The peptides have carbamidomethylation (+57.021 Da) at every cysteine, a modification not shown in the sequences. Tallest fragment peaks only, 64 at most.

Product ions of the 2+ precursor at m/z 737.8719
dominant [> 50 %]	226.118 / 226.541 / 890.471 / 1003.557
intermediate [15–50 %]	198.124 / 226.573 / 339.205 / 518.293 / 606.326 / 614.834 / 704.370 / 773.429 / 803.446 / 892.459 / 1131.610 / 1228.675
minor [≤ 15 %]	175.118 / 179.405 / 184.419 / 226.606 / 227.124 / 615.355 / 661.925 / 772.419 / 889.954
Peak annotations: 175.118 y1 +R | 518.293 y4 +TEI | 704.370 y5 +W | 803.446 y6 +V | 890.471 y7 +S | 1003.557 y8 +L | 1131.610 y9 +Q | 1228.675 y10 +P | 614.834 y10^2+ | 606.326 y10-NH3^2+ | 198.124 int(PQ-CO) | 226.118 int(PQ) | 339.205 int(PQL)
Best match: MDPQLSVWTEIR (near certain)
Chemical formula: C65H103N17O20S; Mass error: +0.4 ppm; Bonds covered: 8 of 11; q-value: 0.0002; From protein: Carbohydrate ABC transporter substrate-binding protein, CUT1 family (SAMN02745226_01350, A0A1M7SYG6); Position in protein: 371-382; Precursor neutral mass: 1473.729 Da; Residues the ladder does not order: M1-D2, T9-I11

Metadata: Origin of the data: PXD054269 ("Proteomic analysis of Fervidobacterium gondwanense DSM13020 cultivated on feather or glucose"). Species of origin: Fervidobacterium gondwanense DSM 13020. The sample: strain: DSM 13020; genome: CP126501. The proteins were cleaved with trypsin. The instrument used was Orbitrap Exploris 480.